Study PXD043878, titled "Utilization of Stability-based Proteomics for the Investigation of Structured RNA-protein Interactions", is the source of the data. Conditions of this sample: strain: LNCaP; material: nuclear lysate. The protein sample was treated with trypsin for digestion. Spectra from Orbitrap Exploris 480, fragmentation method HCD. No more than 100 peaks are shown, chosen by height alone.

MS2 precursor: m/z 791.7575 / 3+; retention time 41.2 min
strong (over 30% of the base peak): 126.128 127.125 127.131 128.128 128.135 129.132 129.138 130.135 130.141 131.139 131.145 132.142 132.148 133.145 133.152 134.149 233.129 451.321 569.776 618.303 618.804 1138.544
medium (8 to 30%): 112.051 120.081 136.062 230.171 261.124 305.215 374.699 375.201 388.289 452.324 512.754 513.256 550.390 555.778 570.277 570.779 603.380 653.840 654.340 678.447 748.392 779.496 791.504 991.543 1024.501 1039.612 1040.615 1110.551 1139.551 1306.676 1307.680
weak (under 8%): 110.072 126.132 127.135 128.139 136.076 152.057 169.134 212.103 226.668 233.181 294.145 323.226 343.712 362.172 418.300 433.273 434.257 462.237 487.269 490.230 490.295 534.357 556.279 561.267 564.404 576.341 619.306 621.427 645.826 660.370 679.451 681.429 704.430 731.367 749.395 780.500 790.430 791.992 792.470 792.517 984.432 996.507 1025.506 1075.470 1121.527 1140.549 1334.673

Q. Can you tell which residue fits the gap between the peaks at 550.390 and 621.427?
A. With a residue mass of 71.037, alanine (A) matches the gap of 71.037.

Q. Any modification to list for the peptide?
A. Yes, report a TMTpro tag on the N-terminus and a TMTpro tag on K16.

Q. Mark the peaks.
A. 451.321 y1 +K[TMTpro], 550.390 y2 +V, 621.427 y3 +A, 678.447 y4 +G, 779.496 y5 +T, 1039.612 y7 +PY, 576.341 b2 +[TMTpro]-RD, 748.392 b4 +GD, 374.699 b4++, 1024.501 b6 +FE, 512.754 b6++, 1138.544 b7 +N, 569.776 b7++, 618.303 b8++ +P, 1334.673 b9 +V, 731.367 b4-NH3, 1121.527 b7-NH3, 561.267 b7-NH3++, 996.507 a6, 1110.551 a7, 1306.676 a9, 212.103 int(NP), 233.129 int(PY-CO), 261.124 int(PY), 362.172 int(PYT), 490.230 int(PYTGA), 120.081 immonium F, 136.076 immonium Y, 305.215 whole tag, 126.128 reporter ion, 126.132 reporter ion, 127.125 reporter ion, 127.131 reporter ion, 127.135 reporter ion, 128.128 reporter ion, 128.135 reporter ion, 128.139 reporter ion, 129.132 reporter ion, 129.138 reporter ion, 130.135 reporter ion, 130.141 reporter ion, 131.139 reporter ion, 131.145 reporter ion, 132.142 reporter ion, 132.148 reporter ion, 133.145 reporter ion, 133.152 reporter ion, 134.149 reporter ion, 375.201 b4++ M+1, 452.324 y1 M+1, 513.256 b6++ M+1, 570.277 b7++ M+1, 570.779 b7++ M+2, 618.804 b8++ M+1, 619.306 b8++ M+2, 679.451 y4 M+1, 749.395 b4 M+1, 780.500 y5 M+1, 1025.506 b6 M+1, 1040.615 y7 M+1, 1139.551 b7 M+1, 1140.549 b7 M+2, 1307.680 a9 M+1

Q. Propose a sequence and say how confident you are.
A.
1. [TMTpro]-RDGDFENPVPYTGAVK[TMTpro]: firm, 99%

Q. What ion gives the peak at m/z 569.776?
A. The peak at m/z 569.776 is the ion b7++, which here means the first 7 residues (RDGDFEN), charge 2+.

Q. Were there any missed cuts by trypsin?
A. The enzyme failed to cut after R1, giving a count of 1.

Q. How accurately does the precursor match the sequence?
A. theoretical_mz=791.7613; error=-4.8 ppm.